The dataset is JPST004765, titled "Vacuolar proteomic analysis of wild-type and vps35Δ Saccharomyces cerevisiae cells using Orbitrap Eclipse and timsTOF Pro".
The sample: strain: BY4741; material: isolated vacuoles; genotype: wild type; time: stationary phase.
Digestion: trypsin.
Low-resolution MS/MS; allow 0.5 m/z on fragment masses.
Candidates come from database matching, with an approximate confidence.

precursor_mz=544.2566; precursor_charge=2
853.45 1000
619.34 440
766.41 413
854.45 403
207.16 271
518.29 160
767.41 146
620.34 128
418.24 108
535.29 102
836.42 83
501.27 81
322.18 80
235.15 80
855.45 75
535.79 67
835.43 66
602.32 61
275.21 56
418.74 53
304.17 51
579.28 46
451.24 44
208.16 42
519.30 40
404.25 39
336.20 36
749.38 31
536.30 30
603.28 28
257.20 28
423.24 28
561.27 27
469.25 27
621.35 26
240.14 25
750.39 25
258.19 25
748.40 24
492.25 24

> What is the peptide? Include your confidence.
SFSFTNEQK
ID confidence: 99%

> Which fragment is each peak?
207.16 a2, 235.15 b2, 257.20 y2-H2O, 275.21 y2, 304.17 b3-H2O, 322.18 b3, 404.25 y3, 418.24 y7-H2O 2+, 451.24 b4-H2O, 469.25 b4, 518.29 y4, 519.30 y4 M+1, 535.29 prec-H2O 2+, 602.32 y5-NH3, 603.28 y5-NH3 M+1, 619.34 y5, 620.34 y5 M+1, 748.40 y6-H2O, 749.38 y6-NH3, 766.41 y6, 767.41 y6 M+1, 835.43 y7-H2O, 836.42 y7-NH3, 853.45 y7, 854.45 y7 M+1

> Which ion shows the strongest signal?
At m/z 853.45 the ion is y7, which denotes the last 7 residues (SFTNEQK), charge 1+.